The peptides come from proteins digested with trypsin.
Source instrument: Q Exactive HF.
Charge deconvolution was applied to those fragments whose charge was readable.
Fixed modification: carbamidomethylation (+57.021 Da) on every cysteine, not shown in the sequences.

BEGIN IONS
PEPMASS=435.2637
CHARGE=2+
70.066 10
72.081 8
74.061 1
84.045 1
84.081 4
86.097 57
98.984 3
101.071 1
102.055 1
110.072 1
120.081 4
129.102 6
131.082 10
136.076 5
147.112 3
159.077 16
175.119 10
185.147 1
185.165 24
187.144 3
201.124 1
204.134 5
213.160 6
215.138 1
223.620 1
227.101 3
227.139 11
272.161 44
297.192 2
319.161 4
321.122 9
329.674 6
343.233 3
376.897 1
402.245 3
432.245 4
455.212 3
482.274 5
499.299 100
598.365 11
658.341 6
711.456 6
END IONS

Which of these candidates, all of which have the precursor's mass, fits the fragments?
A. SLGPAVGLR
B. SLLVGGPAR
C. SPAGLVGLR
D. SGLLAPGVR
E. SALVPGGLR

SALVPGGLR (E).

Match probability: 99%
What each peak is: 499.299 [y5] | 86.097 [imm(L/I)] | 272.161 [b3] | 185.165 [internal LV-CO] | 159.077 [b2] | 598.365 [y6] | 70.066 [imm(P)] | 175.119 [y1] | 131.082 [a2] | 72.081 [imm(V)] | 213.160 [internal LV] | 711.456 [y7] | 482.274 [y5-NH3] | 402.245 [y4]